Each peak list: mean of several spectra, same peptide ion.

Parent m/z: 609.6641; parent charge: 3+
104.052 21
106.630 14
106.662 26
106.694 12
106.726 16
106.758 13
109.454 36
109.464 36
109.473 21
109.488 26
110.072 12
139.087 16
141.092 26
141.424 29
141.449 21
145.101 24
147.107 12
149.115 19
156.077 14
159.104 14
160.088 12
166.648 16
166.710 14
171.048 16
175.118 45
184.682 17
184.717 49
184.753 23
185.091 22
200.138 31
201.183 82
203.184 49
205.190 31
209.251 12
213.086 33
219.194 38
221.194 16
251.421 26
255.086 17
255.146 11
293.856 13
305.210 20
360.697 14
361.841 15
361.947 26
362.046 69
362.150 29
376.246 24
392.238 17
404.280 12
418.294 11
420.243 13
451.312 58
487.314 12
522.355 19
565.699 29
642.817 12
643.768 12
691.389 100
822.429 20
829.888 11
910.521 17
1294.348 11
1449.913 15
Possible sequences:
1) [iTRAQ8plex]-SLADMAPDEAAK[iTRAQ8plex] [0.90]
Mods: an iTRAQ 8-plex tag on the N-terminus and an iTRAQ 8-plex tag on K12; Chemical formula: C64[13C]14H131N19[15N]2O26S; Monoisotopic mass: 1825.9705 Da; Bond coverage: 5 of 11; Protein match: Obg-like ATPase 1 (YchF1, Q9SA73); Residues the ladder does not order: L2-D4, A6-A10
Peaks accounted for:
y1 451.31
y2 522.36
b1 392.24
b4 691.39
b5 822.43
b2-H2O 487.31
imm(M) 104.05
cleaved tag 305.21

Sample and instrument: Sample from Arabidopsis thaliana. Ions fragmented via HCD.